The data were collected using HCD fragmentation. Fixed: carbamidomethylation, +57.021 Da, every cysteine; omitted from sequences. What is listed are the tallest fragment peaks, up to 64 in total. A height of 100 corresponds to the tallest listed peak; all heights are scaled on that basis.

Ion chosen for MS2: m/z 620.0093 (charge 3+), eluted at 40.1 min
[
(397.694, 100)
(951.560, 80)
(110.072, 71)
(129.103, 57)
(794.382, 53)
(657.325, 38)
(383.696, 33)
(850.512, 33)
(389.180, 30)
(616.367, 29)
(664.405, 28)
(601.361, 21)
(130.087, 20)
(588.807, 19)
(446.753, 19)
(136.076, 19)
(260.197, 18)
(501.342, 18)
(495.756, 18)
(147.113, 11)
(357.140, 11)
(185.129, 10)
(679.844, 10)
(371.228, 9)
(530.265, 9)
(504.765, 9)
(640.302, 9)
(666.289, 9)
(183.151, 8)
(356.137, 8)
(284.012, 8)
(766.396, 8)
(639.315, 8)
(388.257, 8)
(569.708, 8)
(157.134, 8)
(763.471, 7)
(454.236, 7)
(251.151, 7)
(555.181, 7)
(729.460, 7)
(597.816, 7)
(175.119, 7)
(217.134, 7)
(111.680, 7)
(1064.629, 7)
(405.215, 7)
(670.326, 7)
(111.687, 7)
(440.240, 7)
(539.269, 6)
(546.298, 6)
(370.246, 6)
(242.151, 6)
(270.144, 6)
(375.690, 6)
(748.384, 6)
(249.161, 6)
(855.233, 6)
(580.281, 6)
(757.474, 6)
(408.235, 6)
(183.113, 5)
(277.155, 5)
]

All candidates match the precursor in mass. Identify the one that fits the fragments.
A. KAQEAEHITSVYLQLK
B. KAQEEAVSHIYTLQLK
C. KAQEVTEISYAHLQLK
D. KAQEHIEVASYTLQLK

A
Matched b and y ions per candidate: 16 for A, 6 for B, 4 for C and 4 for D.

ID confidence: 0.99
Fragment matches: 110.072 (imm. H), 129.103 (y1-H2O+), 130.087 (y1-NH3+), 136.076 (imm. Y), 147.113 (y1+), 183.113 (b2-NH3+), 242.151 (int(LQ)), 249.161 (int(YL-CO)), 251.151 (int(HI)), 260.197 (y2+), 277.155 (int(YL)), 370.246 (y3-H2O+), 371.228 (y3-NH3+), 388.257 (y3+), 389.180 (b7-NH3++), 397.694 (b7++), 405.215 (int(YLQ)), 454.236 (b8++), 495.756 (b9-H2O++), 501.342 (y4+), 504.765 (b9++), 539.269 (b10-H2O++), 588.807 (b11-H2O++), 597.816 (b11++), 601.361 (y10++), 639.315 (b6-H2O+), 640.302 (b6-NH3+), 657.325 (b6+), 664.405 (y5+), 763.471 (y6+), 794.382 (b7+), 850.512 (y7+), 951.560 (y8+), 1064.629 (y9+)